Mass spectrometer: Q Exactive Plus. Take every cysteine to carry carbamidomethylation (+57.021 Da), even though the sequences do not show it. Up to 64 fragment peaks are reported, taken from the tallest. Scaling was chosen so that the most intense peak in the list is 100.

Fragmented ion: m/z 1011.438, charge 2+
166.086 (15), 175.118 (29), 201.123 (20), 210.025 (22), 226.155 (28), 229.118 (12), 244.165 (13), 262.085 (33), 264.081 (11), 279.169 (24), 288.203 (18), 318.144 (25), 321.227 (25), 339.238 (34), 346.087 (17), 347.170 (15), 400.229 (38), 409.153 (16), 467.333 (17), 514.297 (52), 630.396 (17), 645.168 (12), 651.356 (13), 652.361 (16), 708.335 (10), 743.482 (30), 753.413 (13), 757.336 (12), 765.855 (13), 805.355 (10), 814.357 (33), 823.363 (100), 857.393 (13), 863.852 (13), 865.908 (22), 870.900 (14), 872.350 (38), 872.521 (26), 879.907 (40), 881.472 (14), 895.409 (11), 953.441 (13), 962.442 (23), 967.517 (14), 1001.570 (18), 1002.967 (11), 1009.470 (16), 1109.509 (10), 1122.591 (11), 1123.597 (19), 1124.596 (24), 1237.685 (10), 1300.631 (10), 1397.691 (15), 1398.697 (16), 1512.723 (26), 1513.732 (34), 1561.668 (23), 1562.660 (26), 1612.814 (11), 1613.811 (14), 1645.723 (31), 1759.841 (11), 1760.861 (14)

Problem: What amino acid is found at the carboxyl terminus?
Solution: F = phenylalanine.

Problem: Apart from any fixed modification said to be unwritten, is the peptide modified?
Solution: Yes, list phosphorylation on S9.

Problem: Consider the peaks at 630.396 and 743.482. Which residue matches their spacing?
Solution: Peak-to-peak difference 113.086; matches leucine or isoleucine (L/I), residue mass 113.084.

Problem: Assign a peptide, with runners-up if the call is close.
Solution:
- KPIKYLEES(+79.97)DDDDDLF (confidence 99%)

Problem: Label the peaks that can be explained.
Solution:
- 166.086: y1
- 279.169: y2
- 226.155: b2
- 339.238: b3
- 467.333: b4
- 630.396: b5
- 743.482: b6
- 872.521: b7
- 1001.570: b8
- 872.350: b14(2+)
- 321.227: b3-18
- 1300.631: b11-98
- 708.335: b12-98(2+)
- 765.855: b13-98(2+)
- 1645.723: b14-98
- 823.363: b14-98(2+)
- 879.907: b15-98(2+)
- 962.442: precursor-98(2+)
- 346.087: int DDD

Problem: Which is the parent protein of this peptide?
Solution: DNA topoisomerase 2-alpha (Top2a, Q01320), residues 1513 to 1528.

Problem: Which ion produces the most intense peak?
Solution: It is b14-98(2+) at m/z 823.363: the first 14 residues (KPIKYLEESDDDDD), charge 2+ after loss of phosphoric acid.

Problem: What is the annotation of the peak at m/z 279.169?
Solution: The annotation at m/z 279.169 is y2, which stands for the last 2 residues (LF), charge 1+.